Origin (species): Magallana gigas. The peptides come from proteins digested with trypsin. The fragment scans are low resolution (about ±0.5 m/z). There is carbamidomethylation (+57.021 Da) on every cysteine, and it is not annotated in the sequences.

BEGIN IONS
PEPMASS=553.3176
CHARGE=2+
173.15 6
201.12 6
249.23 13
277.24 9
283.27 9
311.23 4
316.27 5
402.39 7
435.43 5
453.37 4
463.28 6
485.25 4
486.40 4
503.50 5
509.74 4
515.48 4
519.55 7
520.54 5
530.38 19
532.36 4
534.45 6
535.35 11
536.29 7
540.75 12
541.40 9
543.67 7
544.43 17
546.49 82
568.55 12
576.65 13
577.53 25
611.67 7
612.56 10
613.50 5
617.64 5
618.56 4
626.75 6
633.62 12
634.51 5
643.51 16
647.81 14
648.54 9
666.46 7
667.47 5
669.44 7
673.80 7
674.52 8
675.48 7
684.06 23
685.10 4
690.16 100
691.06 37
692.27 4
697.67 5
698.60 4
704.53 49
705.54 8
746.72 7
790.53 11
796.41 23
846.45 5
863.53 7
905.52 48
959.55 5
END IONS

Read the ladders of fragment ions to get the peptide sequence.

At charge 2+, a precursor m/z of 553.3176 gives a neutral mass of 1104.621 Da.

The y ladder begins at 19.018 (water plus a proton) and is read from the C-terminus:
y 402.39: +383.37 = a stretch that the mass alone does not identify
y 530.38: +127.99 = K/Q
y 643.51: +113.13 = L/I
y 790.53: +147.02 = F
y 905.52: +114.99 = D
Remainder from the last y ion to MH+: 200.11 = a gap that may be A + E, or L/I + S, or T + V (this step gives no order)

b ladder, read from the N-terminal end, beginning with a proton (1.007):
b2 201.12: +200.11 = a gap that may be A + E, or L/I + S, or T + V (this step gives no order)
b3 316.27: +115.15 = D
b4 463.28: +147.01 = F
b6 704.53: +241.25 = a gap that may be K/Q + L/I (this step gives no order)
b8 846.45: +141.92 = a mass that would fit A + A
b9 959.55: +113.10 = L/I
Beyond the last b ion, up to the whole peptide (MH+, less water): 128.07 = K/Q

That gives <gap 200.11>DFL(K/Q)<gap 141.92>L(K/Q); these steps do not settle the rest. Each L may be isoleucine.

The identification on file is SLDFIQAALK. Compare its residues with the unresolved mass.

- SL: calculated 200.116, observed 200.11
- AA: calculated 142.074, observed 141.92
Whole peptide: calculated 1104.618 Da, measured 1104.621.

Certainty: 99%
Identified fragments:
mz,ion
173.15,a2
201.12,b2
316.27,b3
402.39,y4
453.37,y8(2+)
463.28,b4
530.38,y5
544.43,parent-H2O(2+)
643.51,y6
704.53,b6
705.54,b6 isotope
790.53,y7
846.45,b8
905.52,y8
959.55,b9